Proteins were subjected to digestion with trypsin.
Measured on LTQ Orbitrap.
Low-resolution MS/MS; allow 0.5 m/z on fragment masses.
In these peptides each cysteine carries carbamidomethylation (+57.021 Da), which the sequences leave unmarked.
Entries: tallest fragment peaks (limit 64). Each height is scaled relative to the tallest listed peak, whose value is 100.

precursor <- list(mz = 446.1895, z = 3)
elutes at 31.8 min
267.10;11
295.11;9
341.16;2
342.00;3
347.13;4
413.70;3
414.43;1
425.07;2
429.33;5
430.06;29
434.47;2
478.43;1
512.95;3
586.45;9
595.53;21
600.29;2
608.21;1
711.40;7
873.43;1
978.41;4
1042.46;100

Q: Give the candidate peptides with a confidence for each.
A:
- FFSEDECM(ox)KK (prob. 0.99)

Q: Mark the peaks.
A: 267.10 = a2, 295.11 = b2, 347.13 = y5-H2O^2+, 413.70 = y6^2+, 512.95 = y8-H2O^2+, 586.45 = y9-H2O^2+, 595.53 = y9^2+, 711.40 = y5, 1042.46 = y8

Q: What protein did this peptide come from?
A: Kunitz-type U19-barytoxin-Tl1a (NPIL_54541, A0A8X6QFM8), residues 76 to 85 (other genes whose proteins hold it: 1).